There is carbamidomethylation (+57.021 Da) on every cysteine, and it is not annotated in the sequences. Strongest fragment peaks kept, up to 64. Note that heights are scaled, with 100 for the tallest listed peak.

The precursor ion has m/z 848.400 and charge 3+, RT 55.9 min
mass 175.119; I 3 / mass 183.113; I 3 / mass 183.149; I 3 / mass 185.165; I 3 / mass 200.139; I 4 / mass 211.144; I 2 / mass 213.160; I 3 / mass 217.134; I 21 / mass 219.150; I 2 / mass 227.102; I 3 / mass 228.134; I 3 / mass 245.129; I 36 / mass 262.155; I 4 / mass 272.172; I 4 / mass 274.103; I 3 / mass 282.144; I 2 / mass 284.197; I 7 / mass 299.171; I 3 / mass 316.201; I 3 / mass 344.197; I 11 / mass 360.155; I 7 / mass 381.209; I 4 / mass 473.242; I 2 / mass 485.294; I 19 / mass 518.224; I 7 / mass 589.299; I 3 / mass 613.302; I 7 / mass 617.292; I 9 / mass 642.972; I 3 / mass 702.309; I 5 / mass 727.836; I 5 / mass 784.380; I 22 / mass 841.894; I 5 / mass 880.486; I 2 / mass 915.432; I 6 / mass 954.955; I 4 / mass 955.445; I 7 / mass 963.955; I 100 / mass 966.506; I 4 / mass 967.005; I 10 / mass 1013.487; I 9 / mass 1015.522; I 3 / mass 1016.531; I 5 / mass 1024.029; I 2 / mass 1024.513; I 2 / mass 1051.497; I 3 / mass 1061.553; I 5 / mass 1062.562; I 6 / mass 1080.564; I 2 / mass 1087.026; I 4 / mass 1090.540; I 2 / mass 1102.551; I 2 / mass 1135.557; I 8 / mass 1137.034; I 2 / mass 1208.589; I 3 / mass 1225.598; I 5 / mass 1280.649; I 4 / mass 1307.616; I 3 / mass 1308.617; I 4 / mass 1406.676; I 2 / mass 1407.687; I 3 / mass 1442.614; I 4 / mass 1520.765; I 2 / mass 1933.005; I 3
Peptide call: SGEPFVPFDIGGDYAEYVDGRPR (firm, 99%)
Modifications: none | Calculated mass: 2542.1765 Da | Bonds covered: 12 of 22 | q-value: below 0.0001 | Organism: Frankia alni | Residues the ladder does not order: S1-E3, G11-D13, Y14-D19, G20-R21
Peak identities: 175.12 -> y1; 217.13 -> internal PF-28; 227.10 -> internal EP; 228.13 -> internal IGG; 245.13 -> internal PF; 272.17 -> y2; 274.10 -> b3; 344.20 -> internal PFV; 360.16 -> internal PFD; 473.24 -> internal EPFV; 485.29 -> y4; 518.22 -> b5; 589.30 -> a6; 613.30 -> y10^2; 617.29 -> b6; 727.84 -> y13^2; 784.38 -> y14^2; 841.89 -> y15^2; 915.43 -> y16^2; 954.96 -> y17-18^2; 955.45 -> y17-17^2; 963.96 -> y17^2; 1013.49 -> y18^2; 1087.03 -> y19^2; 1135.56 -> y20^2; 1225.60 -> y10

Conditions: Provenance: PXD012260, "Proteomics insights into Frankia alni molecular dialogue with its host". The sample originates from Frankia alni ACN14a. Experimental condition: strain: ACN14a. Proteolytic enzyme: trypsin. The instrument was Q Exactive.